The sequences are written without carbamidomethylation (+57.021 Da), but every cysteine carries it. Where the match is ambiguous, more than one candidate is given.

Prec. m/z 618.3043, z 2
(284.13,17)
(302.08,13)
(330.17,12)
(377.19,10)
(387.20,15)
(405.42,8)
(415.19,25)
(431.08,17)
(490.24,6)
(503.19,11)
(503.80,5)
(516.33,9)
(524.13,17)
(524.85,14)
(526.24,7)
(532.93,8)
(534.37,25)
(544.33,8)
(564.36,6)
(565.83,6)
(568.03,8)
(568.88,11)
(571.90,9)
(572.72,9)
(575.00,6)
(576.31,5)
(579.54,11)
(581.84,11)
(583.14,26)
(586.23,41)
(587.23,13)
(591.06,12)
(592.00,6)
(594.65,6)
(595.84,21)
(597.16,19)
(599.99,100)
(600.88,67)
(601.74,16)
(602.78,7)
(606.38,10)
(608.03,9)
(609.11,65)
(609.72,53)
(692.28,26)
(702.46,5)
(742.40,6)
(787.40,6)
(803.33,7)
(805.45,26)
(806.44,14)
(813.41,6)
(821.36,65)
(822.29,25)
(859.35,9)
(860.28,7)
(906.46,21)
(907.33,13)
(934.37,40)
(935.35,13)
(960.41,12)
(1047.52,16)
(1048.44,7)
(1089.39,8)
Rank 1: STLIEASEEEK
Estimated confidence: 99%
PTMs: none
Formula: C51H86N12O23
Theoretical neutral mass: 1234.5929 Da
Intensity explained: 38%
Species: Eubacterium limosum
Stretches of unproven order: A6-S7
Peak identities:
y4	534.37
y6	692.28
y7	821.36
y8	934.37
y9	1047.52
y10++	575.00
b3	302.08
b4	415.19
b5	544.33
b7	702.46
b9	960.41
b10	1089.39
y7-H2O	803.33
y10-H2O++	565.83
b3-H2O	284.13
b5-H2O	526.24
b8-H2O	813.41
a4 or y3-H2O	387.20
prec-H2O++	609.11
y7 isotope	822.29
y8 isotope	935.35
y9 isotope	1048.44

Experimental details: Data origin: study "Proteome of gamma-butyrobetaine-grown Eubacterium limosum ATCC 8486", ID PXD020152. Organism: Eubacterium limosum. Enzyme used for proteolysis: trypsin. The instrument was Orbitrap Fusion. Fragment m/z values are accurate only to about 0.5.